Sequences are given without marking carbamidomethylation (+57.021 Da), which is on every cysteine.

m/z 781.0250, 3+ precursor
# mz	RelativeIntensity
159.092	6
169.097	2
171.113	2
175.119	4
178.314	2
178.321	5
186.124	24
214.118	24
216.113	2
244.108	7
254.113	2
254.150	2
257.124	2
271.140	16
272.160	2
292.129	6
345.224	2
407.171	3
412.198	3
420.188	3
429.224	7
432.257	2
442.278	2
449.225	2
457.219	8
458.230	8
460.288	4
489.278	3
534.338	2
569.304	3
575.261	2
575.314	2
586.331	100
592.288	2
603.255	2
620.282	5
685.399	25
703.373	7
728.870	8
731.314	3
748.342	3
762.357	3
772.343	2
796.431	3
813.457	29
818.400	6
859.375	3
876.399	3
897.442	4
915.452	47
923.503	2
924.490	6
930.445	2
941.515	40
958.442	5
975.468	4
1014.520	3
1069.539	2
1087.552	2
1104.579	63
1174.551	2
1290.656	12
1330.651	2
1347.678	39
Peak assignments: y1 +R (175.119), y4 +TAI (460.288), y5 +D (575.314), y6 +Q (703.373), y7 +D (818.400), y8 +P (915.452), y8^2 (458.230), y9 +V (1014.520), y10 +C (1174.551), b2 +GL (171.113), b3 +T (272.160), y4-H2O (442.278), y8-H2O (897.442), y8-H2O^2 (449.225), b3-H2O (254.150)
Putative peptide: GLTFQQ[Deamidated]NASSMCVPDQDTAIR isolated at M+1
Reliability: possible
Runners-up: GLTFQ[Deamidated]QNASSMCVPDQDTAIR isolated at M+1 (possible)
Measured neutral mass: 2340.053 Da (M+1 peak)

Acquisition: Sample species: Homo sapiens. The proteins were cleaved with trypsin. Spectra were acquired by HCD fragmentation.